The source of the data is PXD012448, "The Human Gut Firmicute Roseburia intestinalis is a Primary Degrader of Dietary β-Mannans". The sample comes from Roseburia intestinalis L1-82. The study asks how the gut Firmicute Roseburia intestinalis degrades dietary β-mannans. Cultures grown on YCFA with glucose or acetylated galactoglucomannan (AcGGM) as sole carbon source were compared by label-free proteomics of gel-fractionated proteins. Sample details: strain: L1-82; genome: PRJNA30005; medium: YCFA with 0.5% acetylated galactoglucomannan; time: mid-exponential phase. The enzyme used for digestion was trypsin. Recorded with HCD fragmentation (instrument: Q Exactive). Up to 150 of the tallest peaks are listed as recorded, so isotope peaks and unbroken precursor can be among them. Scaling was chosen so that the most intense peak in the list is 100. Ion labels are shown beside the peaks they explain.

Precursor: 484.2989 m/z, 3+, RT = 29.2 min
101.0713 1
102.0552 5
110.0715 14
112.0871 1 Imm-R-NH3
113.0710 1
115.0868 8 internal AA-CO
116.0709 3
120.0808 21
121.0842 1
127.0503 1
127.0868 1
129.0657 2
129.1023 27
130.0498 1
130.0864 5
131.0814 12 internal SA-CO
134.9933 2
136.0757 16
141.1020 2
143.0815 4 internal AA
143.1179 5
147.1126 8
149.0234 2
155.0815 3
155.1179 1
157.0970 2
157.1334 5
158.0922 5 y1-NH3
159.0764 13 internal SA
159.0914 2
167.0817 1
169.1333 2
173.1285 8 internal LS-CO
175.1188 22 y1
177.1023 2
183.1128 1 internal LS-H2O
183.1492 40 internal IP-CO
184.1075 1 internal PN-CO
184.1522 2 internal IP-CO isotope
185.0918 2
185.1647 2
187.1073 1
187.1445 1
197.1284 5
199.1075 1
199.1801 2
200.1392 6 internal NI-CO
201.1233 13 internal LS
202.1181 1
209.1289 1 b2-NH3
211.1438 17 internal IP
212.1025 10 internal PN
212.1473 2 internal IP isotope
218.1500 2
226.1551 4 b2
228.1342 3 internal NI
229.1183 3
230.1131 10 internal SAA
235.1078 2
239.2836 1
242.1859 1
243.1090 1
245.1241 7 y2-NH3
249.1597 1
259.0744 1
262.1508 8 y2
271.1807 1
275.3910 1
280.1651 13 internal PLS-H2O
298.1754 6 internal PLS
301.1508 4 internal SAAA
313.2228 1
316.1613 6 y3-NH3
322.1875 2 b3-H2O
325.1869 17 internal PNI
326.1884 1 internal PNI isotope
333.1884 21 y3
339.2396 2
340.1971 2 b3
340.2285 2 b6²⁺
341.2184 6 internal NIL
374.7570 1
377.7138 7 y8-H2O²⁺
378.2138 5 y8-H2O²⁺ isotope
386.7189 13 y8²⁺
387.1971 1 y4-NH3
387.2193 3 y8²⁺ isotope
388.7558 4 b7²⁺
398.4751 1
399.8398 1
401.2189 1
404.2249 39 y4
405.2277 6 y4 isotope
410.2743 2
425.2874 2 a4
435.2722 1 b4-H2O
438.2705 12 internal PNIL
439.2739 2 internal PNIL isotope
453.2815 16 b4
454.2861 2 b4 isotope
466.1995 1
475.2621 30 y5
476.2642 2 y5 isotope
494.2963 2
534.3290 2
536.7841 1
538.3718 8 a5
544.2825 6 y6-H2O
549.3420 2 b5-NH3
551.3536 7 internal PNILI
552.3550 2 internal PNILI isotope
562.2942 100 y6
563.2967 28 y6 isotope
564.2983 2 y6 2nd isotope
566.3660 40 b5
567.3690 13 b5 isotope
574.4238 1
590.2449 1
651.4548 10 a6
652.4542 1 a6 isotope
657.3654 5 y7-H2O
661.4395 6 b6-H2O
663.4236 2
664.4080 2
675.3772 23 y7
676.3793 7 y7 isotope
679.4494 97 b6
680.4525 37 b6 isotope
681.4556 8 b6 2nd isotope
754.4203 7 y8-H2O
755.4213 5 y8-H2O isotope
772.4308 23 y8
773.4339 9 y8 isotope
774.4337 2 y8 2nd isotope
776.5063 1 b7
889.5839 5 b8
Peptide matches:
- KPNILIPLSAAASR	confident
Mods: none
Molecular formula: C65H115N19O18
Calculated monoisotopic mass: 1449.8667 Da
Explained intensity: 82%
Bond coverage: 12 of 13
Organism: Roseburia intestinalis
Order not fixed by the main ion series: K1-P2